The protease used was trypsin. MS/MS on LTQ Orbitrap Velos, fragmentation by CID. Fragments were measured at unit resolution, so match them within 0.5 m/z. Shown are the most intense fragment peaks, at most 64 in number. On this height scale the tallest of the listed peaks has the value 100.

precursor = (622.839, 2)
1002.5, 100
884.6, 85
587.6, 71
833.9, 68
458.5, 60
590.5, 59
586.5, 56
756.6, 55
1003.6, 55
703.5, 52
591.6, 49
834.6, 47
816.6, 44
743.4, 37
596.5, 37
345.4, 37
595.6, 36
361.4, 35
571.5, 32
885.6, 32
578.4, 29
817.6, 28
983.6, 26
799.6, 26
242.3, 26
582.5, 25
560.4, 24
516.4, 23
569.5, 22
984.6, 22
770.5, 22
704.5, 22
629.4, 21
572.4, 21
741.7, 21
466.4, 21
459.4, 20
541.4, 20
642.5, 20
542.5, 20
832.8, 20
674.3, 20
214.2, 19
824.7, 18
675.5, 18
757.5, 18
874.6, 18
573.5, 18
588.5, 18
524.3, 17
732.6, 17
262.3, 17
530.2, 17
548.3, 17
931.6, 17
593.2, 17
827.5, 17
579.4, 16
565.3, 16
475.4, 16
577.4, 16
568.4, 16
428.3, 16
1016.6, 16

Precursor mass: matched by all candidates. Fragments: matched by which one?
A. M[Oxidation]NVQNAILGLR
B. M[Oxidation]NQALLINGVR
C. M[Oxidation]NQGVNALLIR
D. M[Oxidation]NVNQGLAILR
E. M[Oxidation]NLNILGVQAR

Answer: A

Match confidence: confident
Peaks accounted for: b2 (262.3), y3 (345.4), b3 (361.4), y4 (458.5), y4 13C (459.4), y5 (571.5), y6 (642.5), b6 (674.3), y7 (756.6), y7 13C (757.5), b7-NH3 (770.5), y8 (884.6), y8 13C (885.6), y9 (983.6)